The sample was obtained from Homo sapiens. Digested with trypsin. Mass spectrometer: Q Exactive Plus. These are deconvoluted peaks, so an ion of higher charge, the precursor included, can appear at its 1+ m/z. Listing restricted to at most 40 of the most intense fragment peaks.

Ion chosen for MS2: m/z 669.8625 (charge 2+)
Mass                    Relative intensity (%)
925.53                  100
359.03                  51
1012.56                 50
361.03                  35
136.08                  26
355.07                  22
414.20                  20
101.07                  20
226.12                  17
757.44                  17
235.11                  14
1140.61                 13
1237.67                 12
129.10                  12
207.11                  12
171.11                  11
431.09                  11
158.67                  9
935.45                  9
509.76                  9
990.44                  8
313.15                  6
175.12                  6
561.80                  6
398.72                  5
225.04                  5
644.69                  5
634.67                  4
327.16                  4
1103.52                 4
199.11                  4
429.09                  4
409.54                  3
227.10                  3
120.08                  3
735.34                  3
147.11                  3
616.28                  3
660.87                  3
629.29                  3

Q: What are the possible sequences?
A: TPQSPAPC[Carbamidomethyl]VLLR
Reliability: 99%

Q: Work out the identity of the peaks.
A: [(175.12, "y1"), (757.44, "y6"), (925.53, "y8"), (1012.56, "y9"), (1140.61, "y10"), (1237.67, "y11"), (199.11, "b2"), (327.16, "b3"), (414.20, "b4"), (171.11, "a2"), (226.12, "internal PQ"), (313.15, "internal PQS"), (101.07, "immonium Q")]

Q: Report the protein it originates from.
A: FH1/FH2 domain-containing protein 1 (FHOD1, Q9Y613), residues 495 to 506.

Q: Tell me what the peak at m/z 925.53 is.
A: Ion y8 is the peak at m/z 925.53: the last 8 residues (PAPCVLLR), charge 1+.

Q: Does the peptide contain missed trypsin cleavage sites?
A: None present.

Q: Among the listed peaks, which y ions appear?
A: y1, y6, y8, y9, y10 and y11.